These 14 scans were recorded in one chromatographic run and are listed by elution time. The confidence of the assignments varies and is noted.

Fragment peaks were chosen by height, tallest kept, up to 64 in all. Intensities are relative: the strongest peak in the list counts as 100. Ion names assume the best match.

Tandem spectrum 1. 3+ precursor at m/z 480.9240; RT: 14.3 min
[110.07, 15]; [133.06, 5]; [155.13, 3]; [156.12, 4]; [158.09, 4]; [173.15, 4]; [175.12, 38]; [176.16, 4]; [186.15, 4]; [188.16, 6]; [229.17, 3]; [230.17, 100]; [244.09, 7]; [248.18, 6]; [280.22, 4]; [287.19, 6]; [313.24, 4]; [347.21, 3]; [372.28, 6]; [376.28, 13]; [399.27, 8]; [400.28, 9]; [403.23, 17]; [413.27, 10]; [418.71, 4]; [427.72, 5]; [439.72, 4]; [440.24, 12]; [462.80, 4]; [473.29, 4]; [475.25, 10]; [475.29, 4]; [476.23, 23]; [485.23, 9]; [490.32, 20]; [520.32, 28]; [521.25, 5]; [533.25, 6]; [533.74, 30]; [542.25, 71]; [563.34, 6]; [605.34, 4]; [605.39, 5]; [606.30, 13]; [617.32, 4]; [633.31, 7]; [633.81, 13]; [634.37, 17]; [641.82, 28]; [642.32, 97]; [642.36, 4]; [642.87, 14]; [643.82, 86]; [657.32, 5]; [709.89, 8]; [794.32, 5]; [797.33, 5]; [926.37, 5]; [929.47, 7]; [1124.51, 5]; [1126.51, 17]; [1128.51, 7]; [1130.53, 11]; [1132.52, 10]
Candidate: not identified
Neutral mass: 1439.750 Da

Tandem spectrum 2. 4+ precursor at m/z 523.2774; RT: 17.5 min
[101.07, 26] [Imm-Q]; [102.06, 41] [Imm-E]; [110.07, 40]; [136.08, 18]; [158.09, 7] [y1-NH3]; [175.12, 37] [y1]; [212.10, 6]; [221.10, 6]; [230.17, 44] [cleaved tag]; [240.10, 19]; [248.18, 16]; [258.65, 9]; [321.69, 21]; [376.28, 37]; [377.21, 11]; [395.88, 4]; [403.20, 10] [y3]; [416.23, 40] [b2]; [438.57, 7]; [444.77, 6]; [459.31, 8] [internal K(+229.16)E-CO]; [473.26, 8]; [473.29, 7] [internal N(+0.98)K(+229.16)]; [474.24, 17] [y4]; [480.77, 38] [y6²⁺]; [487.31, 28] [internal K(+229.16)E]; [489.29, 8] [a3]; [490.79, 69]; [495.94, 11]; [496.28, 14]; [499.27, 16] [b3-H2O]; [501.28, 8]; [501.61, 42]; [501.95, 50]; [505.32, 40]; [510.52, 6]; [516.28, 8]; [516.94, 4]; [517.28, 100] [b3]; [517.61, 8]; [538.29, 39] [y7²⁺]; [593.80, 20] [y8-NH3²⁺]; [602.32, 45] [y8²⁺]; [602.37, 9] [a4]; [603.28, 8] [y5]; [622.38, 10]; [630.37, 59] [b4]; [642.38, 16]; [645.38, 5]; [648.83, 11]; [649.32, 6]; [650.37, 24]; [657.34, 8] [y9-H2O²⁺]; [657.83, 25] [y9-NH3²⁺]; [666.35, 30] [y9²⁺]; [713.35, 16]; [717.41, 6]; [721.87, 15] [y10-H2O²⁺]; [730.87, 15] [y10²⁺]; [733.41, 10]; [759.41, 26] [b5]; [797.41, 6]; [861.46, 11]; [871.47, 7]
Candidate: (+229.16)-ADTLEQQN(+0.98)K(+229.16)EANNR
Certainty: 98%
Could also be: n/a
Calculated mass: 2089.0806 Da; Bond coverage: 11 of 13; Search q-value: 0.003; Neutral mass: 2089.080 Da

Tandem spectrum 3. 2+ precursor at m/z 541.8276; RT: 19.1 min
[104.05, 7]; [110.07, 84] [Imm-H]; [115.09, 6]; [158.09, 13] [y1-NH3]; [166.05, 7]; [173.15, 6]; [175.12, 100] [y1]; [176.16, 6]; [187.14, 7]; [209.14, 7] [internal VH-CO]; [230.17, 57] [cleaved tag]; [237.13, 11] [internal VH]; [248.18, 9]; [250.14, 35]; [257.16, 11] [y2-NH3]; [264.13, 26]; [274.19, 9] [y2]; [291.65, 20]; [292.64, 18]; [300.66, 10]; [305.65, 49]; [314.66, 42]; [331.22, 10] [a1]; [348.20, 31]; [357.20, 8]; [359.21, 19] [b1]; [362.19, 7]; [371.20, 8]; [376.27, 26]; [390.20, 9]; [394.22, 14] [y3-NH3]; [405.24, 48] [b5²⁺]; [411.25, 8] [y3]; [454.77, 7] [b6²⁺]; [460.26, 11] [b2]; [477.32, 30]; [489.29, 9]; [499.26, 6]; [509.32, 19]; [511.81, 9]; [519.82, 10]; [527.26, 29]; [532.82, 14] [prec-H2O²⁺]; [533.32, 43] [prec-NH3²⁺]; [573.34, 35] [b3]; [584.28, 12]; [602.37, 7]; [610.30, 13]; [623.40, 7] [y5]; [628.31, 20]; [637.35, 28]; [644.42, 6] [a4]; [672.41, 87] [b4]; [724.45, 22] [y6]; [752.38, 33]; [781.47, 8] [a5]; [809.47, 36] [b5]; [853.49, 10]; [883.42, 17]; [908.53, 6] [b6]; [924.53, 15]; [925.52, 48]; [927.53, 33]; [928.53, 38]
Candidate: (+229.16)-ETLVHVR
Certainty: 98%
Could also be: n/a
Calculated mass: 1081.6447 Da; Bond coverage: 6 of 6; Neutral mass: 1081.641 Da

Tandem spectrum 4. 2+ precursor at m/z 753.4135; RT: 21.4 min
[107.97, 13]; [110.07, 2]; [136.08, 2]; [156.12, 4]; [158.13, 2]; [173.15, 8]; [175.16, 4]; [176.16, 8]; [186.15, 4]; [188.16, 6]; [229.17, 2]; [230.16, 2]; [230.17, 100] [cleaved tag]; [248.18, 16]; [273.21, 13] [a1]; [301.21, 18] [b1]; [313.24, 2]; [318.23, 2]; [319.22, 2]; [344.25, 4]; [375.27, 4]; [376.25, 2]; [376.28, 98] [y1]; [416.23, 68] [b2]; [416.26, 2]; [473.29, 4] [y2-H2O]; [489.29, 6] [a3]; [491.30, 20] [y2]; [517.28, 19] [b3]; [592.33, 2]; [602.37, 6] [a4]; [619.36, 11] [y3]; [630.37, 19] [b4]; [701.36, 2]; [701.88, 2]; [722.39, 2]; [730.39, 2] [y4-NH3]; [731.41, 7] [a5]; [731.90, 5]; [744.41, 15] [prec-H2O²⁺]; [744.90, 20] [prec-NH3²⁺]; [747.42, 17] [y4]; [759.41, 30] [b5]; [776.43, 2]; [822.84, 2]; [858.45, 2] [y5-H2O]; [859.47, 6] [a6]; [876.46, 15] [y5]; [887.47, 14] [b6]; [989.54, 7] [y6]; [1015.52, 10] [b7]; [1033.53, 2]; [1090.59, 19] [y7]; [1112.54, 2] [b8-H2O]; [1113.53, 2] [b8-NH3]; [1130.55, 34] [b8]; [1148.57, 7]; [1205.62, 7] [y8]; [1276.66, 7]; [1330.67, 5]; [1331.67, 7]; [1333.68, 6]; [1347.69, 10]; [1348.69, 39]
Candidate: (+229.16)-ADTLEQQN(+0.98)K(+229.16)
Certainty: 99%
Could also be: n/a
Calculated mass: 1504.8139 Da; Bond coverage: 8 of 8; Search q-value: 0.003; Neutral mass: 1504.812 Da

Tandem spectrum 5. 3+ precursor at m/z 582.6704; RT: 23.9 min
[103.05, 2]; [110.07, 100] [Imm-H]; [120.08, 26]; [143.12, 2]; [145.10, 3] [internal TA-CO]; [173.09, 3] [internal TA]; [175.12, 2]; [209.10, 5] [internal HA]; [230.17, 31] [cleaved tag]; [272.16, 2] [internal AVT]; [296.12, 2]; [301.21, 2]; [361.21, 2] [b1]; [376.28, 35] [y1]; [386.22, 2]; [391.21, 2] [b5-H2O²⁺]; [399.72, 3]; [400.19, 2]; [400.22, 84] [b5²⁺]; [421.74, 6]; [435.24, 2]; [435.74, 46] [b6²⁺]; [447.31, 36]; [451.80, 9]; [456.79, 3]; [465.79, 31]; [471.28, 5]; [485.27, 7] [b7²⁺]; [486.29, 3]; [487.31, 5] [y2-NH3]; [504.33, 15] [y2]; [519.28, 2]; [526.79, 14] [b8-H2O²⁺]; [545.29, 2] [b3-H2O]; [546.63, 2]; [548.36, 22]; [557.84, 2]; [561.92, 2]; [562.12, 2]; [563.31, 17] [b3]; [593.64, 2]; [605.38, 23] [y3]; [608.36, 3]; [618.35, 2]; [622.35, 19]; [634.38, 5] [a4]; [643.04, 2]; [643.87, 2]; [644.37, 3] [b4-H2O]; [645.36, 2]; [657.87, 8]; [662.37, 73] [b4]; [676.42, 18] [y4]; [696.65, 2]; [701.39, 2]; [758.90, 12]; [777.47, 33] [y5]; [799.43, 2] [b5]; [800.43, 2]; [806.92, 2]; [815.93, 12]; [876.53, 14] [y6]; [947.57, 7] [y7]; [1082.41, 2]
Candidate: (+229.16)-MTTVHAVTATQK(+229.16)
Certainty: 99%
Could also be: n/a
Calculated mass: 1744.9911 Da; Bond coverage: 10 of 11; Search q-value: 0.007; Neutral mass: 1744.989 Da

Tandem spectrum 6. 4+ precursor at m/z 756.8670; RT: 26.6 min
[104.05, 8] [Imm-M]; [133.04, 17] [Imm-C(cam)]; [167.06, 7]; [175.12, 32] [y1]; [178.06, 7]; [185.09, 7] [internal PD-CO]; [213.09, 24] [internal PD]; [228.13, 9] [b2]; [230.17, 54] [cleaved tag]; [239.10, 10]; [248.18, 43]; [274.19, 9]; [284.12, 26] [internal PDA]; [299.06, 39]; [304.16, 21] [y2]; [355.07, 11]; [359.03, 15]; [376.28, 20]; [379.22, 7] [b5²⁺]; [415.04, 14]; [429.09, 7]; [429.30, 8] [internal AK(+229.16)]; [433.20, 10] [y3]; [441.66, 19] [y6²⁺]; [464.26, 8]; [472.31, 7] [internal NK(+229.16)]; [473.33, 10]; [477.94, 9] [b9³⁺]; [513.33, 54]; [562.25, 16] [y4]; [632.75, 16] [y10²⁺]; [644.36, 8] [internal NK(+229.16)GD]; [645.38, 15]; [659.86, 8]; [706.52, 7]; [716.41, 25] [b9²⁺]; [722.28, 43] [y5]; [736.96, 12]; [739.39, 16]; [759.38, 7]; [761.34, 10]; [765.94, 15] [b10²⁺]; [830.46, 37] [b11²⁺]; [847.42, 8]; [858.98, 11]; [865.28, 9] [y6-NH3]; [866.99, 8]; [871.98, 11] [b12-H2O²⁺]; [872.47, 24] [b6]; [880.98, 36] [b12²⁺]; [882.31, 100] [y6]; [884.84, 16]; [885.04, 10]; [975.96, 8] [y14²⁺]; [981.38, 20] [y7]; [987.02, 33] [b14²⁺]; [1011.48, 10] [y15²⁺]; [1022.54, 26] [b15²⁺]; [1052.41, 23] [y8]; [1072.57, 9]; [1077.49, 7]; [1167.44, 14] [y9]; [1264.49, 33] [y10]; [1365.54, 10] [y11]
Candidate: LNK(+229.16)GDDMAK(+229.16)VETPDAVC(+57.02)C(+57.02)EEER
Certainty: 99%
Could also be: n/a
Calculated mass: 3023.4404 Da; Bond coverage: 18 of 21; Neutral mass: 3023.439 Da

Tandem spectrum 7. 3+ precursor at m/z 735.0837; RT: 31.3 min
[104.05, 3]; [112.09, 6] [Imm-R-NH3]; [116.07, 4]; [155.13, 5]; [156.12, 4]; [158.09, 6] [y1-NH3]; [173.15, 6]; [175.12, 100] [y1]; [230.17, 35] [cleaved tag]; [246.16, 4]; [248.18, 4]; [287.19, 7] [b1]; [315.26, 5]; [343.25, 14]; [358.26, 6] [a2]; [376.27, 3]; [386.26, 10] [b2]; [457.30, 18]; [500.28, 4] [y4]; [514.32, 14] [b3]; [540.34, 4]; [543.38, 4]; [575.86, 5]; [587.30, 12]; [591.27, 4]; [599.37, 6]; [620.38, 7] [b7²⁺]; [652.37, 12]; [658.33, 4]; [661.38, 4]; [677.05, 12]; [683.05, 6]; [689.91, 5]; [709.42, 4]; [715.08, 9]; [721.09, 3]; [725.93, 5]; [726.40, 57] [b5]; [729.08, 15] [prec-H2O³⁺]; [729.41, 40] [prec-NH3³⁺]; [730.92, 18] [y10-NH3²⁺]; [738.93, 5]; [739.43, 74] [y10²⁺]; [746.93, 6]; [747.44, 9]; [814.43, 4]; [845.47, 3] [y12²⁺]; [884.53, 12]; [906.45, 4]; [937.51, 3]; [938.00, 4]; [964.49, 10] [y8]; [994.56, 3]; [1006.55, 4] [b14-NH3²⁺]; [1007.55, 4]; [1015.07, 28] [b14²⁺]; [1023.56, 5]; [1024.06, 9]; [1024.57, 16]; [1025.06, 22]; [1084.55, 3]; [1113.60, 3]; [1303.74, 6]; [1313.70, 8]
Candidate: (+229.16)-GVQPDK(+229.16)RPFGYPLDR
Certainty: 99%
Could also be: n/a
Calculated mass: 2202.2315 Da; Bond coverage: 7 of 14; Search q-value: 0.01; Neutral mass: 2202.229 Da

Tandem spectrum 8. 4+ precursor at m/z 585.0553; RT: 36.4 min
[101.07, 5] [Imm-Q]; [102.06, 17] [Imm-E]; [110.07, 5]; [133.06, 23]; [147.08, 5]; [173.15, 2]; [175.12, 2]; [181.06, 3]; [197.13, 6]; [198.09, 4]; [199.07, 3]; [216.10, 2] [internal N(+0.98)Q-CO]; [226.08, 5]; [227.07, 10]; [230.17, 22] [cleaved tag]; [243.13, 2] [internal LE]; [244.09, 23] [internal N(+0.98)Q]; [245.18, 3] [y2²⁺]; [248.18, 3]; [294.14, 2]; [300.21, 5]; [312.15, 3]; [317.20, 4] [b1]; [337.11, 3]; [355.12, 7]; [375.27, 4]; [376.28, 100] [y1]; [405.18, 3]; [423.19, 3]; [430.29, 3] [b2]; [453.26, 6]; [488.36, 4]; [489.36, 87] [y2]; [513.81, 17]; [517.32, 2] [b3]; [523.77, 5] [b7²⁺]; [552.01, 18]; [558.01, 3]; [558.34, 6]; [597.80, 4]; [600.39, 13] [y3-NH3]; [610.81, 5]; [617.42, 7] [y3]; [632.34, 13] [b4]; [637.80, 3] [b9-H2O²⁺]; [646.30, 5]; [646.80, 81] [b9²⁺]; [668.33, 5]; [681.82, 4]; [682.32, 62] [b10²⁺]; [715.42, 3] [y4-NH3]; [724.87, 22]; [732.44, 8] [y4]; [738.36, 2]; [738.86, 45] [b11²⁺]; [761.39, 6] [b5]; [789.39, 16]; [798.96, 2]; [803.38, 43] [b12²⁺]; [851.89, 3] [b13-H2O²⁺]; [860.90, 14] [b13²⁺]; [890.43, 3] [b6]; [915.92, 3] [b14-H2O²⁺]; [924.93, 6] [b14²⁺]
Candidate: (+229.16)-SLSDEERMDALEN(+0.98)QLK(+229.16)
Certainty: 99%
Could also be: n/a
Calculated mass: 2336.1935 Da; Bond coverage: 14 of 15; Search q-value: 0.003; Neutral mass: 2336.192 Da

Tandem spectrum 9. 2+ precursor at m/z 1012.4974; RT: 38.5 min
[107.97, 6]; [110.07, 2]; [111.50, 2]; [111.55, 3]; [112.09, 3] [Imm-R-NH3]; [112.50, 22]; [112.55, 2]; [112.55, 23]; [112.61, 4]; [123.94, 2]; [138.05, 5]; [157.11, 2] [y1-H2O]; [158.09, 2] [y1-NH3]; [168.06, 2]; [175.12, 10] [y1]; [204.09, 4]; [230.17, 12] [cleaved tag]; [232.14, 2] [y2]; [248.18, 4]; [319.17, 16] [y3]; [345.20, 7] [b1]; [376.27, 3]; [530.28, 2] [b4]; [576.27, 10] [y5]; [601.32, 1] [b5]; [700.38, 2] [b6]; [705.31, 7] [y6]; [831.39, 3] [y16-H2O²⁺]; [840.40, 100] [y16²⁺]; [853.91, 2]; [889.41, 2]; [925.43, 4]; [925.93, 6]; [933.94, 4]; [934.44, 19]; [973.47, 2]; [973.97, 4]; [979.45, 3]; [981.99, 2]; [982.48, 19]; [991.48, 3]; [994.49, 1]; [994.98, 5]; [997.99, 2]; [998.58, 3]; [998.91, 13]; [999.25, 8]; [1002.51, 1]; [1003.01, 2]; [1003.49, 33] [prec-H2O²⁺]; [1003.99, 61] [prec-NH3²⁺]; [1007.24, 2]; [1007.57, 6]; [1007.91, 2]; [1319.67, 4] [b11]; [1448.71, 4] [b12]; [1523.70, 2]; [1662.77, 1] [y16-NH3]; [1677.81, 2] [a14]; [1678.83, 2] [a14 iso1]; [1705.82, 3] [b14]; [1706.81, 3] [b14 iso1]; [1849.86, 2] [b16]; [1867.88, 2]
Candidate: (+229.16)-DGGAAVNQLLEEQESGR with a sodium ion in place of a proton (+21.982 Da); the site is not settled
Certainty: 90%
Could also be: n/a
Neutral mass: 2022.980 Da

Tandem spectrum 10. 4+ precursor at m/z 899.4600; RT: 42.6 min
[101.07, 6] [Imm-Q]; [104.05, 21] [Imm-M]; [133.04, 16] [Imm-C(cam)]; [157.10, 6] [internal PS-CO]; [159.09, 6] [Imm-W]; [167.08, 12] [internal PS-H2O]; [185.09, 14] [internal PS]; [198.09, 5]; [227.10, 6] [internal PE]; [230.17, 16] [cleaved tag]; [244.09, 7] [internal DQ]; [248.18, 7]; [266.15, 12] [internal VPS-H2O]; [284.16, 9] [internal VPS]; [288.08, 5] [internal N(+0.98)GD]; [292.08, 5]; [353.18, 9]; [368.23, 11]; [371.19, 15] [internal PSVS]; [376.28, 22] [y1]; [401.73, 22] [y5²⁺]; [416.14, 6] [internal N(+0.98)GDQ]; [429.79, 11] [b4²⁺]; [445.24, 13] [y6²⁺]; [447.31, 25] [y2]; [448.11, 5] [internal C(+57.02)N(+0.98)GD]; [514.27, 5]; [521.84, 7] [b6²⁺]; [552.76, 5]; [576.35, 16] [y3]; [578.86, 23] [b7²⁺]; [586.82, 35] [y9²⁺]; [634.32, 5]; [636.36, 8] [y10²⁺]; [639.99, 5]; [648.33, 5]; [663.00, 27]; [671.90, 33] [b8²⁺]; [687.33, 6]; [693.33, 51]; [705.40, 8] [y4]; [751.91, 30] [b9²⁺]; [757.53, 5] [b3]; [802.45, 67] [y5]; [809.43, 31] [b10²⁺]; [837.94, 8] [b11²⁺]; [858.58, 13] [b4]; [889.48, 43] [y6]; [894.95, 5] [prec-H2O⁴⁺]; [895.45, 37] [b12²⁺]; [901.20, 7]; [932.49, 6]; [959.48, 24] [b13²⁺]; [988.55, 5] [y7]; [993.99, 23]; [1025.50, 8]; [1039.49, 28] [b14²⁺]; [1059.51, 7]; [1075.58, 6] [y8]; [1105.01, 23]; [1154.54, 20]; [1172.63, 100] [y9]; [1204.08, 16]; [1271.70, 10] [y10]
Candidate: (+229.16)-K(+229.16)VATPSNWC(+57.02)N(+0.98)GDQC(+57.02)M(+15.99)VVPSVSPEEAK(+229.16)
Certainty: 90%
Could also be: n/a
Calculated mass: 3593.7773 Da; Bond coverage: 21 of 25; Neutral mass: 3593.811 Da

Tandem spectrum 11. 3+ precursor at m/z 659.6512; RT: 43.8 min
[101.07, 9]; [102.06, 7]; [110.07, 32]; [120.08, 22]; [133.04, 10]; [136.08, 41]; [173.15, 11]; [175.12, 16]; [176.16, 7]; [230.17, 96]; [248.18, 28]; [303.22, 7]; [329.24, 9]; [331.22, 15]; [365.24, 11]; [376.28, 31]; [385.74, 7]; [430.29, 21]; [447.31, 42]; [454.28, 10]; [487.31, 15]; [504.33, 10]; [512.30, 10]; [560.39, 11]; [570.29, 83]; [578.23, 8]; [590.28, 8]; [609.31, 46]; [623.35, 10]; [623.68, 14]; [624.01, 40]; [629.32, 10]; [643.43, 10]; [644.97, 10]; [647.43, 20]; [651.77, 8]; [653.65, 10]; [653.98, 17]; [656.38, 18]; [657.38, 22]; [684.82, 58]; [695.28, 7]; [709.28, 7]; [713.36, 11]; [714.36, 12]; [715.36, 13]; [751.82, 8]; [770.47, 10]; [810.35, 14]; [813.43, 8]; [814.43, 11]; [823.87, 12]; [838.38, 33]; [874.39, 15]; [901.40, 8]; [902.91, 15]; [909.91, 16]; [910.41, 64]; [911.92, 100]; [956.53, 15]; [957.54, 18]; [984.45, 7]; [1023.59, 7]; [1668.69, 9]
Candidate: unidentified
Neutral mass: 1975.932 Da

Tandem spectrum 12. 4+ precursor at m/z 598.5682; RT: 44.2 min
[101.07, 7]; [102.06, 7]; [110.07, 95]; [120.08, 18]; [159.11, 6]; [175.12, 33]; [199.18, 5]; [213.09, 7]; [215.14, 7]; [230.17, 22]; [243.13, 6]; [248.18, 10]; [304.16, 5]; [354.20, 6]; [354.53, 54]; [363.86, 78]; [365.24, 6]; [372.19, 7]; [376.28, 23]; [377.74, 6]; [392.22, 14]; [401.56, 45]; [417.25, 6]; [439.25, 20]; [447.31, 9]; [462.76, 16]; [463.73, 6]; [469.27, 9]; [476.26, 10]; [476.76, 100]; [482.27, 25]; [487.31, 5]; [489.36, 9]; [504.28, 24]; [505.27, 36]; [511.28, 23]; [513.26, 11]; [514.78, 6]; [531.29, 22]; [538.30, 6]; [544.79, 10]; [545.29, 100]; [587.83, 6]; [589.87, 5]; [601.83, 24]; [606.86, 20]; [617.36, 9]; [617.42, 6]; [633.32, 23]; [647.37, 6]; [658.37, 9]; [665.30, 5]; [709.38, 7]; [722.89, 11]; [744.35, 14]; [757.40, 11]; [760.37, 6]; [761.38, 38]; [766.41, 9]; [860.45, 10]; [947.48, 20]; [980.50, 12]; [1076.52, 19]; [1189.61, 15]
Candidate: not identified
Neutral mass: 2390.244 Da

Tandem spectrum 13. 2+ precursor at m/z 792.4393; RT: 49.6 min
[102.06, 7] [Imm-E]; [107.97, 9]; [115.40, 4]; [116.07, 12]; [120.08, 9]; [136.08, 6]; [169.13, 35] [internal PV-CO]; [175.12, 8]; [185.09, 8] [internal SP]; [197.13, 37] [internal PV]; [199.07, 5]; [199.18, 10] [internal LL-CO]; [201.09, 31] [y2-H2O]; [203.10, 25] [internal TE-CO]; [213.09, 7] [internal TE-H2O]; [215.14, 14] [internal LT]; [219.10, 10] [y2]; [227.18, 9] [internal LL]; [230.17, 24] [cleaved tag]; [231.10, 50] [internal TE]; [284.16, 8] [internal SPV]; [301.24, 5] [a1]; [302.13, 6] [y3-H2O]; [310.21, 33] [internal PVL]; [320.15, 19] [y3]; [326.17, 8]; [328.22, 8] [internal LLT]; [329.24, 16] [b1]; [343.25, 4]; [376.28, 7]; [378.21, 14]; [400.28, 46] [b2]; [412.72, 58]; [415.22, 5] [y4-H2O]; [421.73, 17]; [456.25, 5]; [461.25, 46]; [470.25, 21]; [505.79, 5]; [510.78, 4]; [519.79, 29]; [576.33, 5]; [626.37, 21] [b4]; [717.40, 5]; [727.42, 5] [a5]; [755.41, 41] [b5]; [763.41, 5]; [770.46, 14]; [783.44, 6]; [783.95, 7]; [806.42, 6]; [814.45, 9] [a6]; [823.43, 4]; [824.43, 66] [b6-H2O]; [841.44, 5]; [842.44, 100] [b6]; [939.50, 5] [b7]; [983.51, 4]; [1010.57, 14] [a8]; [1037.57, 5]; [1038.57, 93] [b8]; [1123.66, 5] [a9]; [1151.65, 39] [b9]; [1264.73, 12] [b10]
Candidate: (+229.16)-VAPEESPVLLTEA
Certainty: 99%
Could also be: n/a
Calculated mass: 1582.8657 Da; Bond coverage: 10 of 12; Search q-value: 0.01; Neutral mass: 1582.864 Da

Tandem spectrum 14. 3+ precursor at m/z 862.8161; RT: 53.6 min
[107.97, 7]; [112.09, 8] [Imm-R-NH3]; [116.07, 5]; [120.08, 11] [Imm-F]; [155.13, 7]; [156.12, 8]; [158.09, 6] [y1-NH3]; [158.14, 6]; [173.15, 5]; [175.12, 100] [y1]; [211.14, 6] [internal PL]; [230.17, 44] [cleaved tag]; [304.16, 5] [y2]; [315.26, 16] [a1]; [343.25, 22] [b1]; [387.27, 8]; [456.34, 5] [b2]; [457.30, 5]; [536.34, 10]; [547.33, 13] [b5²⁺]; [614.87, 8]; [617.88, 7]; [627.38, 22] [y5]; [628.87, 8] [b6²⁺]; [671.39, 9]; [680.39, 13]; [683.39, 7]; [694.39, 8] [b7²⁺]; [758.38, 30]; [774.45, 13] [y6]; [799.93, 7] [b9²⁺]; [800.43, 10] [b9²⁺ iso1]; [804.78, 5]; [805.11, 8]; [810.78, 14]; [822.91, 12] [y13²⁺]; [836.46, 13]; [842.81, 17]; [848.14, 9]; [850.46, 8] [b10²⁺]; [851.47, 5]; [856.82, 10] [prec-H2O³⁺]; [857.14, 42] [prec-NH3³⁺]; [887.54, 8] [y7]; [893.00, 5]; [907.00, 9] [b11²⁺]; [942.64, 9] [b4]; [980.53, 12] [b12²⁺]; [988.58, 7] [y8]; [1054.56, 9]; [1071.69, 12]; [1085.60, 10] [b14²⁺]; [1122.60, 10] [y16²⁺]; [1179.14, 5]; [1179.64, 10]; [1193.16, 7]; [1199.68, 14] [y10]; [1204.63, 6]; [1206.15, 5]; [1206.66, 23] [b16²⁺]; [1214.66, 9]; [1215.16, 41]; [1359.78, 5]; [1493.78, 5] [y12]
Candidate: (+229.16)-ILK(+229.16)EEYMPNTLFPLLER with a sodium ion in place of a proton (+21.982 Da) (unlocalised)
Certainty: 90%
Could also be: n/a
Neutral mass: 2585.426 Da

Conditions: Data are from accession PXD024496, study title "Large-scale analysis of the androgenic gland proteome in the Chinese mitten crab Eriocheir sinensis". Species: Eriocheir sinensis. Recorded for this sample: material: androgenic gland. Enzyme used for proteolysis: trypsin. Spectra were acquired by HCD fragmentation; the instrument was Q Exactive HF.